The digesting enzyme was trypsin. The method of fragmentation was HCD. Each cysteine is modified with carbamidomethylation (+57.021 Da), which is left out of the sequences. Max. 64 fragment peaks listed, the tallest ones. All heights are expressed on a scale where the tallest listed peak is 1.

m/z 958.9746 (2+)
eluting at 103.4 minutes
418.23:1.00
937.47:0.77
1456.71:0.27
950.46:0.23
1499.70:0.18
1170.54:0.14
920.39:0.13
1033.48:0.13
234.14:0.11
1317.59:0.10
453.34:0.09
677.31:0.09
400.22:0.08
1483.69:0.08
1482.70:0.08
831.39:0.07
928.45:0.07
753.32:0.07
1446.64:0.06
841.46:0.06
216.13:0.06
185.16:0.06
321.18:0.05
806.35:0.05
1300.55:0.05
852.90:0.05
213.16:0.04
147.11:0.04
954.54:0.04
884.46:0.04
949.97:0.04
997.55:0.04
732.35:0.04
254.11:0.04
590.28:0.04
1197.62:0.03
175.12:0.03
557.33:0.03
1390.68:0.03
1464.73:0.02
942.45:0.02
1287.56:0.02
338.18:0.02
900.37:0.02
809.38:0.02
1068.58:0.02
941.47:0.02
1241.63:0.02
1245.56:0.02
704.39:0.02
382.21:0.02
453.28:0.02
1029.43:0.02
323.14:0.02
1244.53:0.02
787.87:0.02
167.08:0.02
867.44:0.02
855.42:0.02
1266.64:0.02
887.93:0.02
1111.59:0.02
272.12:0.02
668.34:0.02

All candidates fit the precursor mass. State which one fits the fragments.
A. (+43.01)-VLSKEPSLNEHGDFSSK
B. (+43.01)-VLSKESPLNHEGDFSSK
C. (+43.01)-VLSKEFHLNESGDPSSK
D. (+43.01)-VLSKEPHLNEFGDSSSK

C, peptide (+43.01)-VLSKEFHLNESGDPSSK. Series b and y, matched ions: 8 for A, 8 for B, 19 for C and 8 for D.

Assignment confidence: 99%
Peak assignments:
147.11	y1
216.13	y2-H2O
234.14	y2
254.11	internal PSS-H2O
272.12	internal PSS
321.18	y3
400.22	y4-H2O
418.23	y4
453.28	b4-H2O
590.28	y6
677.31	y7
787.87	y14^2
806.35	y8
831.39	y15^2
867.44	b7-NH3
884.46	b7
887.93	y16^2
920.39	y9
949.97	parent-H2O^2
950.46	parent-NH3^2
997.55	b8
1033.48	y10
1111.59	b9
1170.54	y11
1317.59	y12
1446.64	y13
1482.70	b13-NH3
1483.69	b13-NH3 isotope
1499.70	b13